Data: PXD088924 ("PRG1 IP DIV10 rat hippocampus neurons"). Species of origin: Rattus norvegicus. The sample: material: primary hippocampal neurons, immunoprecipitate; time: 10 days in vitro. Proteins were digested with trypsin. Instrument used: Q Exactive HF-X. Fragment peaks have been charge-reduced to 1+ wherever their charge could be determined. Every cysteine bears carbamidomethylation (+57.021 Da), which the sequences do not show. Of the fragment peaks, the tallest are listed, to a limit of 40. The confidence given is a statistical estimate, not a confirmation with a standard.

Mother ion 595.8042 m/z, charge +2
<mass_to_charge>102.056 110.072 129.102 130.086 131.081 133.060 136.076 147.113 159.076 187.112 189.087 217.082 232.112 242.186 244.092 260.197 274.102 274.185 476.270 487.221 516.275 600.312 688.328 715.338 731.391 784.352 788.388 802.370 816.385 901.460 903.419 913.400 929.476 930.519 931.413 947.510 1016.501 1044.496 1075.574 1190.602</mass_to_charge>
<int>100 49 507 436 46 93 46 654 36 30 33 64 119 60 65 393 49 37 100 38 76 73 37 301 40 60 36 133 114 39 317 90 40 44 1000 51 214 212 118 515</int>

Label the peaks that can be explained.
147.113: y1 +K, 947.510: y8, 244.092: b2 +EN, 487.221: b4 +RS, 600.312: b5 +L, 816.385: b7 +SE, 1044.496: b9 +EV, 129.102: y1-H2O, 130.086: y1-NH3, 102.056: a1, 788.388: a7, 1016.501: a9, 1190.602: prec

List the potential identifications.
ENRSLSEEVK
ID confidence: secure